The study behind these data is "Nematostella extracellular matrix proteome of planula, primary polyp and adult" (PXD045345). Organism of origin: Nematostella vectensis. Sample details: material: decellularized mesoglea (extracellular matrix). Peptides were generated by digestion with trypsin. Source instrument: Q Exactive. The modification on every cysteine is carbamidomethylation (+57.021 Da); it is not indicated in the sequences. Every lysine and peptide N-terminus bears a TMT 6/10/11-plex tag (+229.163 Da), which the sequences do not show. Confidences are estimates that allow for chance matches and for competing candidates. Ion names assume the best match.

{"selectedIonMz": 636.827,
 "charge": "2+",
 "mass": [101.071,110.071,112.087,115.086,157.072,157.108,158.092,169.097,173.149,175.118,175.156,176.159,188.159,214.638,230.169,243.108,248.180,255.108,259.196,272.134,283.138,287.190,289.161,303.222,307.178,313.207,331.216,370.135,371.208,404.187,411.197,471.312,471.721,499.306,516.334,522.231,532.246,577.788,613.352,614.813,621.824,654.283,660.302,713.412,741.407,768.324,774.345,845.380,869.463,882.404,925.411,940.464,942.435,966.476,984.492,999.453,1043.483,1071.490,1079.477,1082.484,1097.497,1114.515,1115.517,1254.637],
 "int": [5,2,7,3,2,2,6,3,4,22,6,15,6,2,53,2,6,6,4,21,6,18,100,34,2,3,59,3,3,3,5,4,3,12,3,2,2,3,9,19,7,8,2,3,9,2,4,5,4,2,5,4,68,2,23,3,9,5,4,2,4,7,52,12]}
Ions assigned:
y(1) +R: 175.118
y(2) +N: 289.161
y(3) +D: 404.187
y(4) +Q: 532.246
y(5) +Q: 660.302
y(6) +N: 774.345
y(7) +A: 845.380
y(8) +P: 942.435
y(8)^2+: 471.721
b(1) +T: 331.216
b(3) +PA: 499.306
b(4) +N: 613.352
b(5) +Q: 741.407
b(6) +Q: 869.463
b(7) +D: 984.492
y(1)-H2O: 157.108
y(1)-NH3: 158.092
y(2)-NH3: 272.134
y(8)-NH3: 925.411
b(7)-H2O: 966.476
a(1): 303.222
a(3): 471.312
a(5): 713.412
internal PA: 169.097
internal NQ: 243.108
internal PAN: 283.138
internal PANQ: 411.197
internal PANQQD: 654.283
Imm-Q: 101.071
Imm-R-NH3: 112.087
tag ion: 230.169
Proposed peptides:
1. TPANQQDNR (confidence 99%)
Modifications: only the fixed ones
Formula: C48[13C]4H86N17[15N]O19
Calculated monoisotopic mass: 1271.6421 Da
Share of listed intensity explained: 69%
Cleavages seen: 8 of 8
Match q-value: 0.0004
From protein: Importin N-terminal domain-containing protein (NEMVEDRAFT_v1g177781, A7RH01)
Taxon: Nematostella vectensis
Neutral mass: 1271.639 Da